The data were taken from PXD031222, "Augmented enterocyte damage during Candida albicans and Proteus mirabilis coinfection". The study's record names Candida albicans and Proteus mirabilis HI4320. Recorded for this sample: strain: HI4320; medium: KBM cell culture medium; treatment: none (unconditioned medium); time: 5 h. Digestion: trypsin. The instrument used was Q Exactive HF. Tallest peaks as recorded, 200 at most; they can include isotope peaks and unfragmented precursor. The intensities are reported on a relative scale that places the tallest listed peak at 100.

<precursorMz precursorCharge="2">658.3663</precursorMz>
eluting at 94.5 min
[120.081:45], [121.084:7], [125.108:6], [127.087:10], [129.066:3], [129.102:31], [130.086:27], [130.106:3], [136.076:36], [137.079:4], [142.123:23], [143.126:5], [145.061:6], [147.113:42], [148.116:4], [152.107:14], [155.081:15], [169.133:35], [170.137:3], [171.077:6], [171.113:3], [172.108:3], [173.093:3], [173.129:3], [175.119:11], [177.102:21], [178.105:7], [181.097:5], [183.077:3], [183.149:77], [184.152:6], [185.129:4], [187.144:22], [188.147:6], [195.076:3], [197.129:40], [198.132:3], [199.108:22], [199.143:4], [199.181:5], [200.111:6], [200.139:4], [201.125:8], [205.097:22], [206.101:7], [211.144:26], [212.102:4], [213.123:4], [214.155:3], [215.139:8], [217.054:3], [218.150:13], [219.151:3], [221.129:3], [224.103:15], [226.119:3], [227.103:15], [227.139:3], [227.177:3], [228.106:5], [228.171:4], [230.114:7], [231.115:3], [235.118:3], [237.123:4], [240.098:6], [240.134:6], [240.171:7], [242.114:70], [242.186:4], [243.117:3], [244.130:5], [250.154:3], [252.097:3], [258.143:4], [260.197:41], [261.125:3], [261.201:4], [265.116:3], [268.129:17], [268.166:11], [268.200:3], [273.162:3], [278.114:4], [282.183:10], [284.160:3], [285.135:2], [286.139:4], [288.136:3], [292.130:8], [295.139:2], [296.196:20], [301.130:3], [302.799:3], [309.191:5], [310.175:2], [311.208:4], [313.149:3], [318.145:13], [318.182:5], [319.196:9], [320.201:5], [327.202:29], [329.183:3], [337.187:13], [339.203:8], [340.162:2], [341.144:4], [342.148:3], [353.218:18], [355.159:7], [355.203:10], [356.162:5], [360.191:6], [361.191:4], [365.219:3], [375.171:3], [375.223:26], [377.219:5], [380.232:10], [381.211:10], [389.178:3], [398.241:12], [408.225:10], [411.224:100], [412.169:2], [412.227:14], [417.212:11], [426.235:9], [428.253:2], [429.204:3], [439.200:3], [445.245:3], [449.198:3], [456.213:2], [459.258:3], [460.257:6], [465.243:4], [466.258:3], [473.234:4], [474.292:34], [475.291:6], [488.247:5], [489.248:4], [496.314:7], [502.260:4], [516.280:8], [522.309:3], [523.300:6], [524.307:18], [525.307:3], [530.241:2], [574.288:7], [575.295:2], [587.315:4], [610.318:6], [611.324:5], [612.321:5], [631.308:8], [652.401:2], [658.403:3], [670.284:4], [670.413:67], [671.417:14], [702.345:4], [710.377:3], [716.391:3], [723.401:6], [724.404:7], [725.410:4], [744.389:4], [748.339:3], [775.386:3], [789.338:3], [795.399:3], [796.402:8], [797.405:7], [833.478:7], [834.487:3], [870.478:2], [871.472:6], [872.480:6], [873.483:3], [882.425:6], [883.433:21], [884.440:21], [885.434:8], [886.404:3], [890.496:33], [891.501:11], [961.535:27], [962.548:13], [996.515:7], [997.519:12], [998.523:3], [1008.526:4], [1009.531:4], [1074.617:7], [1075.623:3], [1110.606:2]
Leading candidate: SGPLAGYPVVDIK
Assignment confidence: confident
Modifications: none
Monoisotopic mass: 1314.7184 Da
Bond coverage: 10 of 12
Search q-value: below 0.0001
Fragment assignments: 129.102 = y1-H2O, 130.086 = y1-NH3, 130.106 = y1-H2O isotope, 136.076 = immonium Y, 137.079 = immonium Y isotope, 145.061 = b2, 147.113 = y1, 148.116 = y1 isotope, 224.103 = b3-H2O, 242.114 = b3, 242.186 = y2-H2O, 243.117 = b3 isotope, 260.197 = y2, 261.201 = y2 isotope, 268.166 = GPL internal, 282.183 = PLA internal, 292.130 = AGY internal, 296.196 = PVV internal, 318.145 = GYP internal, 337.187 = b4-H2O, 339.203 = GPLA internal, 360.191 = YPV internal, 375.223 = y3, 398.241 = a5, 408.225 = b5-H2O, 411.224 = PVVD internal, 412.227 = PVVD internal isotope, 417.212 = GYPV internal, 426.235 = b5, 459.258 = YPVV internal, 465.243 = b6-H2O, 474.292 = y4, 475.291 = y4 isotope, 524.307 = PVVDI internal, 525.307 = PVVDI internal isotope, 652.401 = y6-H2O, 670.413 = y6, 671.417 = y6 isotope, 833.478 = y7, 834.487 = y7 isotope, 890.496 = y8, 891.501 = y8 isotope, 961.535 = y9, 1074.617 = y10, 1075.623 = y10 isotope